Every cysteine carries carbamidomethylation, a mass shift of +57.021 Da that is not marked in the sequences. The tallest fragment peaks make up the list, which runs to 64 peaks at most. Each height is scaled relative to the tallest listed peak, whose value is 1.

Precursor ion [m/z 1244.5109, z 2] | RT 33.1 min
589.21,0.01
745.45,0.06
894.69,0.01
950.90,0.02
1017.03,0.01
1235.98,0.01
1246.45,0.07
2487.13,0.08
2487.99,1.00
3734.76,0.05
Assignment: GEEGDTPQCTNQCEPGYTPGYK - 0.60; alternatively none of these - 0.40
Annotation:
589.21,0.01 [b6]
745.45,0.06 [n/a]
894.69,0.01 [n/a]
950.90,0.02 [n/a]
1017.03,0.01 [n/a]
1235.98,0.01 [precursor-17(2+)]
1246.45,0.07 [n/a]
2487.13,0.08 [n/a]
2487.99,1.00 [precursor]
3734.76,0.05 [n/a]

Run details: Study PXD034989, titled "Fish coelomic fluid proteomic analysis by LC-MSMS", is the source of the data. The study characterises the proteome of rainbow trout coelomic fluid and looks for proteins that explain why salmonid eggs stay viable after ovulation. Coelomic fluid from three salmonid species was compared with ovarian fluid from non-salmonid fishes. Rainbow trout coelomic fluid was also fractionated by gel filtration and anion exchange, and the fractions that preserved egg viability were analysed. Protease: trypsin. The mass spectrometer was timsTOF Pro.